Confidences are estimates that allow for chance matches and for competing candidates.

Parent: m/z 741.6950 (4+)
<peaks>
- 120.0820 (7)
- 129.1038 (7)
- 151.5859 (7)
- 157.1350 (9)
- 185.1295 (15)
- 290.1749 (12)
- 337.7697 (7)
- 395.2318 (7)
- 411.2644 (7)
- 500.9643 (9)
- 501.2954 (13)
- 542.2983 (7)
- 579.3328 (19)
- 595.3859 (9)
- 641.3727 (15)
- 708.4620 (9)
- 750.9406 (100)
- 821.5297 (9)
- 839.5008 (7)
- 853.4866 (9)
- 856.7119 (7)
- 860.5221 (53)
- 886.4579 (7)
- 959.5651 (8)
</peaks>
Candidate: LALPSLLISEVLDVPPVTFVPLAPGHLR (strong)
Mods: none | Elemental formula: C141H231N33O36 | Calculated monoisotopic mass: 2962.7260 Da | Mass error: +8.4 ppm | Intensity explained: 83% | Protein match: Chemotaxis protein CheW (C3Y92_01855, A0A4V0YQE8) | Location: 19-46 | Observed mass: 2962.751 Da | Stretches of unproven order: L1-A2, L3-L6, I8-V14, P15-F19, P21-A23, P24-R28
Assignments: [(120.0820, "F immonium"), (157.1350, "a2"), (185.1295, "b2"), (290.1749, "y5^2"), (395.2318, "int PPVT"), (411.2644, "int LPSL"), (500.9643, "y14^3"), (501.2954, "y14^3+i"), (542.2983, "int PPVTF"), (579.3328, "y5"), (595.3859, "b6"), (641.3727, "int PPVTFV"), (708.4620, "b7"), (750.9406, "y14^2"), (860.5221, "y8"), (959.5651, "y9")]

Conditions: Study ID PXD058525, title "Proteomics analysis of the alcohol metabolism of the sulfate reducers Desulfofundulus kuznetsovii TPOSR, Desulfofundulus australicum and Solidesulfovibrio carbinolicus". Recorded for this sample: material: cells; genotype: wild type; treatment: electron donor: methanol; dose: 20 mM; medium: sulfate basal medium with cobalt and vitamin B12; time: mid-exponential phase. Enzymatic digestion was performed using trypsin. The fragmentation method was HCD, and the measurements were made on Orbitrap Exploris 480.